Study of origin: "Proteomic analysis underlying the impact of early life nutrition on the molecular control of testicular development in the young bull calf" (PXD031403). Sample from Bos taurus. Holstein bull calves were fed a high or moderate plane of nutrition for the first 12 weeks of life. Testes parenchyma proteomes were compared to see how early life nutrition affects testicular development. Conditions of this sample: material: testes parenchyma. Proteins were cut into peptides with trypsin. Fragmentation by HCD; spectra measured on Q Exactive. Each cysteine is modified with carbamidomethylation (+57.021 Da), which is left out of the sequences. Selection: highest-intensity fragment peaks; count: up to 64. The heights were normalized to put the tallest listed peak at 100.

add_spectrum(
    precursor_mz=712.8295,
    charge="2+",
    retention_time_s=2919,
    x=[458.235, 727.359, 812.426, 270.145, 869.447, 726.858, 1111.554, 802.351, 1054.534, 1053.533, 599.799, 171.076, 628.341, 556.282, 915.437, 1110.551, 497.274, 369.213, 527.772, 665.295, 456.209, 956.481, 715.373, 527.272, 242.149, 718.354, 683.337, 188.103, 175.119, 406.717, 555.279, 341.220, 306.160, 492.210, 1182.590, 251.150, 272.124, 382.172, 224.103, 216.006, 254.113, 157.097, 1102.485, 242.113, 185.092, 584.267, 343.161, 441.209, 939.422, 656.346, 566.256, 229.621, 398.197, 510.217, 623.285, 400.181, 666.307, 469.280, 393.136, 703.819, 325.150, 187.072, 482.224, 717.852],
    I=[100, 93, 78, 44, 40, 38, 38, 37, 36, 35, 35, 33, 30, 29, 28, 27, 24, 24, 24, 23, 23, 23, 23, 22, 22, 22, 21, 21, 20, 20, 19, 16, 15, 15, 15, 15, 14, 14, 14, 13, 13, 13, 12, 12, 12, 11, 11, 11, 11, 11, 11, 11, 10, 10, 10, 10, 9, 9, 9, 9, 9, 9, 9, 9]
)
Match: [Gln->pyro-Glu]-QDPSVLHTEEMR (85%); else [Gln->pyro-Glu]-QDSPVLHTEEMR (5%)
PTMs: cyclisation to pyroglutamate on the N-terminus
Formula: C59H93N17O22S
Error: +3.0 ppm
Explained intensity: 15%
Cleavages seen: 6 of 11
Protein match: Heat shock 70kD protein binding protein (ST13, A7E3S8)
Protein's organism: Bos taurus
Precursor neutral mass: 1423.644 Da
Order not shown by the fragments: Q1-D2, P3-V5, T8-E10
Fragment matches for the leading candidate: 175.12 y1, 306.16 y2, 393.14 b4-H2O, 482.22 a5, 492.21 b5-H2O, 510.22 b5, 599.80 y10++, 665.30 y5, 703.82 prec-H2O++, 802.35 y6, 915.44 y7